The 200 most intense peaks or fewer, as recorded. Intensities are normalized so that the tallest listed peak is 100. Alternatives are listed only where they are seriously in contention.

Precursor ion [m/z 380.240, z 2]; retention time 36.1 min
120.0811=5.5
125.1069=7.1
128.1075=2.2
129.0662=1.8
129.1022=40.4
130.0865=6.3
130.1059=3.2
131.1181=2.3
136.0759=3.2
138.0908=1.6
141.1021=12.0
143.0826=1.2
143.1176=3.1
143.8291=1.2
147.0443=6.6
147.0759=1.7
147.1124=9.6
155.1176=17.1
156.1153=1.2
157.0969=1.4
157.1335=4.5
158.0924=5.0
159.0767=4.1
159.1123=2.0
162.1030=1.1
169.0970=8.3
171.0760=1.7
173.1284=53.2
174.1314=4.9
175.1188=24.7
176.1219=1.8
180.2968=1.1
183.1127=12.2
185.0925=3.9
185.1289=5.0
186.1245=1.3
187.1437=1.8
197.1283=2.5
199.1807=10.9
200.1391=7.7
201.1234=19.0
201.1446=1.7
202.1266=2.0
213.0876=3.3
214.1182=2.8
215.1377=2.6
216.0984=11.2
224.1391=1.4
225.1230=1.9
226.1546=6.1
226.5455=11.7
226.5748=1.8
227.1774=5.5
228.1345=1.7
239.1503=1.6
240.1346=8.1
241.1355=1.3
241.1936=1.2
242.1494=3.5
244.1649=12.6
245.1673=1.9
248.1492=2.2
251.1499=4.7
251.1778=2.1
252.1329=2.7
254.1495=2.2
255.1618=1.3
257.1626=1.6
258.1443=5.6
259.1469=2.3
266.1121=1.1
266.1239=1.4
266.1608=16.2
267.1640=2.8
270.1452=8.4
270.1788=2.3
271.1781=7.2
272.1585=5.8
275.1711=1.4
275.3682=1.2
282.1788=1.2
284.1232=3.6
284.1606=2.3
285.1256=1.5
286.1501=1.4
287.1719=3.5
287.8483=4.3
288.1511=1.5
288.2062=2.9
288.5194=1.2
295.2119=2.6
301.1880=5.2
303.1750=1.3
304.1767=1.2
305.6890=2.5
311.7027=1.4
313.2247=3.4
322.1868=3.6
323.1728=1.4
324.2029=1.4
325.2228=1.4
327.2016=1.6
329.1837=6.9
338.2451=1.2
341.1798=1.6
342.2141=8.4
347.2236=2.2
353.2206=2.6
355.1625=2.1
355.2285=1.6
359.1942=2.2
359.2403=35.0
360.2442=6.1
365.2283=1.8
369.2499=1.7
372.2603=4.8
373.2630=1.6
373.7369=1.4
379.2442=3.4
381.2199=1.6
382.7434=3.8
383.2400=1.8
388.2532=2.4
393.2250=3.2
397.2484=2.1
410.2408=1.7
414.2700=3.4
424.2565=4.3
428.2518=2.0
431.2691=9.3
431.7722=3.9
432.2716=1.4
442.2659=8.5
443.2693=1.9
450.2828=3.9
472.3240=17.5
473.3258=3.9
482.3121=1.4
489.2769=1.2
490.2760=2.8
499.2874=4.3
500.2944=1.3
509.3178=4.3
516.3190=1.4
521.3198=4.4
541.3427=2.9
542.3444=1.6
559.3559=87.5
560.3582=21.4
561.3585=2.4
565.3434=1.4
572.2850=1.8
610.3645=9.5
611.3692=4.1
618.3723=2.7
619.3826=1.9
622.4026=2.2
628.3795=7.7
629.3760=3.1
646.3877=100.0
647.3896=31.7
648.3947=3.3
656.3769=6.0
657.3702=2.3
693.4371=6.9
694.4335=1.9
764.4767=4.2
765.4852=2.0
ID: LSSIALR 99%
PTMs: none
Molecular formula: C33H62N10O10
Monoisotopic mass: 758.4650 Da
Bond coverage: 6 of 6
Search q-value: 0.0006
Species: Fervidobacterium pennivorans
Stretches of unproven order: none
What each peak is: 175.1188 = y(1)+ +R, 288.2062 = y(2)+ +L, 359.2403 = y(3)+ +A, 472.3240 = y(4)+ +I, 559.3559 = y(5)+ +S, 646.3877 = y(6)+ +S, 201.1234 = b(2)+ +LS, 158.0924 = y(1)-NH3+, 271.1781 = y(2)-NH3+, 342.2141 = y(3)-NH3+, 541.3427 = y(5)-H2O+, 628.3795 = y(6)-H2O+, 183.1127 = b(2)-H2O+, 270.1452 = b(3)-H2O+, 173.1284 = a(2)+, 157.1335 = int(IA-CO), 185.1289 = int(IA), 254.1495 = int(SIA-H2O), 272.1585 = int(SIA), 359.1942 = int(SSIA), 174.1314 = a(2)+ iso1, 176.1219 = y(1)+ iso1, 202.1266 = b(2)+ iso1, 360.2442 = y(3)+ iso1, 473.3258 = y(4)+ iso1, 542.3444 = y(5)-H2O+ iso1, 560.3582 = y(5)+ iso1, 561.3585 = y(5)+ iso2, 647.3896 = y(6)+ iso1, 648.3947 = y(6)+ iso2

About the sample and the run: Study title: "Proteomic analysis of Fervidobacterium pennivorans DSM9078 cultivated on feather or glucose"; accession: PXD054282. organism=Fervidobacterium pennivorans DSM 9078. Protein digestion was performed with trypsin. Instrument | Orbitrap Exploris 480.